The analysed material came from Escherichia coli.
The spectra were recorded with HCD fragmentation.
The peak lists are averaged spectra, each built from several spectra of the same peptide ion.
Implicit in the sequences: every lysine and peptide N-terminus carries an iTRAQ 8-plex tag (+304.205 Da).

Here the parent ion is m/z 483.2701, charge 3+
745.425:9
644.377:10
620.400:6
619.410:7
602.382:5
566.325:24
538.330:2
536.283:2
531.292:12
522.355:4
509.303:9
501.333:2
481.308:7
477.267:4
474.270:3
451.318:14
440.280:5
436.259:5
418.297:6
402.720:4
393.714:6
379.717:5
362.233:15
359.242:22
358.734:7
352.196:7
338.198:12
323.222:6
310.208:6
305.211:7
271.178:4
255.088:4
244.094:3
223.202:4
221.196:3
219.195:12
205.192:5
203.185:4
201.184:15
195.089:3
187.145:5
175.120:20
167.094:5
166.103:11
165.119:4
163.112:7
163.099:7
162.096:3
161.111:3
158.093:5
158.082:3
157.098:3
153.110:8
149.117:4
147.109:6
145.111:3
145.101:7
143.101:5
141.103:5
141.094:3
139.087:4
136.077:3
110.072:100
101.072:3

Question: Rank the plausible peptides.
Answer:
1. GFGHTLGN(deam)ALR (confident)

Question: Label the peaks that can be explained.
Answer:
m/z 110.07: imm(H)
m/z 158.09: y_1-NH3
m/z 167.09: internal GH-CO
m/z 175.12: y_1
m/z 195.09: internal GH
m/z 244.09: internal GN(deam)A
m/z 271.18: y_2-NH3
m/z 305.21: whole tag
m/z 352.20: b_4^2
m/z 359.24: y_3
m/z 362.23: b_1
m/z 393.71: b_5-H2O^2
m/z 402.72: b_5^2
m/z 474.27: y_4
m/z 477.27: parent-H2O^3
m/z 481.31: a_2
m/z 509.30: b_2
m/z 531.29: y_5
m/z 536.28: b_8-H2O^2
m/z 538.33: a_3
m/z 566.33: b_3
m/z 644.38: y_6
m/z 745.43: y_7

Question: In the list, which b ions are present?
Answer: b1, b2, b3, b4 and b5.

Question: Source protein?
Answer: DNA-directed RNA polymerase subunit alpha (rpoA, P0A7Z4), residues 34 to 44.